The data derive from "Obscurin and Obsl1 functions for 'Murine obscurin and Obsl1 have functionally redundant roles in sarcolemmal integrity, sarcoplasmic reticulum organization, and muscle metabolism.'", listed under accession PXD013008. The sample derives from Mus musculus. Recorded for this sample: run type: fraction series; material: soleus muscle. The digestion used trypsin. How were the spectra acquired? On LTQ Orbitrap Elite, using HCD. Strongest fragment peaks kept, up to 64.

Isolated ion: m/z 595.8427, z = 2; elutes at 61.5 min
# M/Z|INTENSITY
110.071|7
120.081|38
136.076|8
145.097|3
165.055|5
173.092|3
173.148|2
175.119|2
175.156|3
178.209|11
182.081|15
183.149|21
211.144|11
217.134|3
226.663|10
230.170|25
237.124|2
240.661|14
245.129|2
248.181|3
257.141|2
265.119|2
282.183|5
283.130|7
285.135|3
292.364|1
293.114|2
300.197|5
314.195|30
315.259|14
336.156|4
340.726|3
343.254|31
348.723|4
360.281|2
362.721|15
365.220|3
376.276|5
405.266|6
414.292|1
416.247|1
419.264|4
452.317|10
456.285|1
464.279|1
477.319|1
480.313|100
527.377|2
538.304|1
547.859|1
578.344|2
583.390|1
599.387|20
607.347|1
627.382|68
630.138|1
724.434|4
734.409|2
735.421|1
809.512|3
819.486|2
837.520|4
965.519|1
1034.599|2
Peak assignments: 182.081 is y1; 283.130 is y2; 343.254 is b1; 480.313 is b2; 627.382 is b3; 724.434 is b4; 362.721 is b4^2+; 837.520 is b5; 419.264 is b5^2+; 265.119 is y2-18; 336.156 is y3-18; 315.259 is a1; 452.317 is a2; 599.387 is a3; 145.097 is internal AT-28; 173.092 is internal AT; 183.149 is internal PL-28; 211.144 is internal PL; 217.134 is internal FP-28; 245.129 is internal FP; 257.141 is internal HF-28; 282.183 is internal PLA; 285.135 is internal HF; 110.071 is imm. H; 120.081 is imm. F; 136.076 is imm. Y; 230.170 is tag ion
ID: [TMT6plex]-IHFPLATY
Confidence: 99%
Modifications: a TMT 6/10/11-plex tag on the N-terminus | Molecular formula: C56[13C]4H88N11[15N]O13 | Calculated monoisotopic mass: 1189.6698 Da | Mass error: +0.8 ppm | Explained intensity: 76% | Bond coverage: 7 of 7 | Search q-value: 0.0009 | Precursor neutral mass: 1189.671 Da | Termini: one end was not made by the enzyme